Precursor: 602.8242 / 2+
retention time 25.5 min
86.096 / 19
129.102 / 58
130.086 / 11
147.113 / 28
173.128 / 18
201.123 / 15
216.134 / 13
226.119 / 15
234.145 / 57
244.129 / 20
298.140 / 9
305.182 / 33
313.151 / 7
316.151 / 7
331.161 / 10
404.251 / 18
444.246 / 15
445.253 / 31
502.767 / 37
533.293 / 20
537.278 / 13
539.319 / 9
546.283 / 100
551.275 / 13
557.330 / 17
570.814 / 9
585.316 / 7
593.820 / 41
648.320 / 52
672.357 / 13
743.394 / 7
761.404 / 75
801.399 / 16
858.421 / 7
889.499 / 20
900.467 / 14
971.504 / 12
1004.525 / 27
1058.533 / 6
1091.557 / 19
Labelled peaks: 147.113 y1 +K; 234.145 y2 +S; 305.182 y3 +A; 404.251 y4 +V; 533.293 y5 +E; 648.320 y6 +D; 761.404 y7 +L; 889.499 y8 +K; 445.253 y8++; 1004.525 y9 +D; 502.767 y9++; 1091.557 y10 +S; 546.283 y10++; 201.123 b2 +LS; 316.151 b3 +D; 444.246 b4 +K; 557.330 b5 +L; 672.357 b6 +D; 801.399 b7 +E; 900.467 b8 +V; 971.504 b9 +A; 1058.533 b10 +S; 129.102 y1-H2O; 130.086 y1-NH3; 216.134 y2-H2O; 743.394 y7-H2O; 537.278 y10-H2O++; 298.140 b3-H2O; 539.319 b5-H2O; 173.128 a2; 593.820 prec-H2O++; 244.129 int. DK; 313.151 int. SDK-H2O; 331.161 int. SDK; 86.096 L/I immonium
What it could be:
1. LSDKLDEVASK (firm, 99%)
Formula: C51H89N13O20 | Calculated monoisotopic mass: 1203.6347 Da | Bonds covered: 10 of 10 | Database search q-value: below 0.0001 | Observed mass: 1203.634 Da

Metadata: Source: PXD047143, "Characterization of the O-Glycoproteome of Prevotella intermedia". Sample organism: Prevotella intermedia ATCC 25611 = DSM 20706. The sample: strain: ATCC 25611. Enzyme: trypsin. Analysis was carried out on Orbitrap Fusion Lumos.